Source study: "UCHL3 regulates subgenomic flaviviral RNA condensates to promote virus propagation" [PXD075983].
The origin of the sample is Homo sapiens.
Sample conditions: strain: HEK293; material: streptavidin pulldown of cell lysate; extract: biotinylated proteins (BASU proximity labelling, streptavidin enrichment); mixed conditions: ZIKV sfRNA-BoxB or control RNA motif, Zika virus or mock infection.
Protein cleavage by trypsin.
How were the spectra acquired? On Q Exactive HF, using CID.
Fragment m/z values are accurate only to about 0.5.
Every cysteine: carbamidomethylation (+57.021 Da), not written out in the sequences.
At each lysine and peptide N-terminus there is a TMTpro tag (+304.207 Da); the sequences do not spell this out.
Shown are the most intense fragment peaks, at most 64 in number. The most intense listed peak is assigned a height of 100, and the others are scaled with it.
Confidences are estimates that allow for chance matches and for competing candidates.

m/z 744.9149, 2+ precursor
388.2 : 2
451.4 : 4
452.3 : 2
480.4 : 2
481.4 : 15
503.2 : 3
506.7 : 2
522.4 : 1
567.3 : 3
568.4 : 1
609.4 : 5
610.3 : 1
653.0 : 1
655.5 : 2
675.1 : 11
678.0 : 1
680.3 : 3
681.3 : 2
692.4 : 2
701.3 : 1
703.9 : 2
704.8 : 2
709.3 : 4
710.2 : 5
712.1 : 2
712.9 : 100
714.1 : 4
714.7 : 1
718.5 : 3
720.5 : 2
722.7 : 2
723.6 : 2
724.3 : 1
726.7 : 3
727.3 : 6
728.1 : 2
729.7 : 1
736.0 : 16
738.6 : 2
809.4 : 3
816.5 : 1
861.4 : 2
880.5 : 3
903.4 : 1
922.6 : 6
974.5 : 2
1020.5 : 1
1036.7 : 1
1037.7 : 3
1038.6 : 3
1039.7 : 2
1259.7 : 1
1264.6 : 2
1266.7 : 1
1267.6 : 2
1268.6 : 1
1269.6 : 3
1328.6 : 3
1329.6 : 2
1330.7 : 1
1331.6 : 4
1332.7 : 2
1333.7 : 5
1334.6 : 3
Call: M(+15.99)DLAESAK
Posterior probability: 99%
Error: +0.1 ppm; Share of listed intensity explained: 19%; Bond coverage: 5 of 7; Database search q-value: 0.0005; Organism: Homo sapiens
Peaks accounted for:
451.4,y(1)
567.3,b(2)
568.4,b(2) 13C
609.4,y(3)
610.3,y(3) 13C
680.3,b(3)
736.0,prec-H2O 2+
809.4,y(5)
880.5,b(5)
922.6,y(6)
1037.7,y(7)
1038.6,b(7)
1039.7,b(7) 13C